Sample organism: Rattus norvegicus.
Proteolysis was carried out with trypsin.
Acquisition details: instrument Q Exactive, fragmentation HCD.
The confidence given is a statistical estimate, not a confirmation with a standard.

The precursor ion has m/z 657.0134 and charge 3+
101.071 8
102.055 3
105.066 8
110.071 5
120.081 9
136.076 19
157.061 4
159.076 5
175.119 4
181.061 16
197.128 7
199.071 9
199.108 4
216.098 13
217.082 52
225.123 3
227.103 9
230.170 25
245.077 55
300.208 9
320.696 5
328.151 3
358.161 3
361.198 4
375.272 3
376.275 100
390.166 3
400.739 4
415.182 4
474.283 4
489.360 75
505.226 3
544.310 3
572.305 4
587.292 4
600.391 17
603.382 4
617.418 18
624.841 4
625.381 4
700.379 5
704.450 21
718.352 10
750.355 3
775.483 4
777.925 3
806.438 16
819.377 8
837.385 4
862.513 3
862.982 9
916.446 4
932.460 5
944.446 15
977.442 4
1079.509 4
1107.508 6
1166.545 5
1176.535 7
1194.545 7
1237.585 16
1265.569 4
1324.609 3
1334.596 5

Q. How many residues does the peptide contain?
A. 15 residues.

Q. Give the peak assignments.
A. {"101.071": "immonium Q", "102.055": "immonium E", "120.081": "immonium F", "136.076": "immonium Y", "159.076": "internal SA", "199.108": "internal PE-CO", "216.098": "internal SQ", "217.082": "a2", "227.103": "internal PE", "230.170": "tag ion", "245.077": "b2", "358.161": "b3", "361.198": "internal GFR", "376.275": "y1", "390.166": "internal PEY", "415.182": "b4", "474.283": "internal LGFR", "489.360": "y2", "600.391": "y3-NH3", "617.418": "y3", "704.450": "y4", "718.352": "b6", "775.483": "y5", "777.925": "y11++", "806.438": "y12++", "862.513": "y6", "862.982": "y13++", "916.446": "a8", "944.446": "b8", "1079.509": "a9", "1107.508": "b9", "1166.545": "a10", "1176.535": "b10-H2O", "1194.545": "b10", "1237.585": "a11", "1265.569": "b11", "1334.596": "b12-H2O"}

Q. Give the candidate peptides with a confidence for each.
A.
1) DELGFRPEYSASQLK[+229.1629]	99%

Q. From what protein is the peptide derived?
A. Poly [ADP-ribose] polymerase 1 (Parp1, P27008), residues 168 to 182.

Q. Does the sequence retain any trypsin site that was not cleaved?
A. None present.

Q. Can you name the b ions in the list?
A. b2, b3, b4, b6, b8, b9, b10 and b11.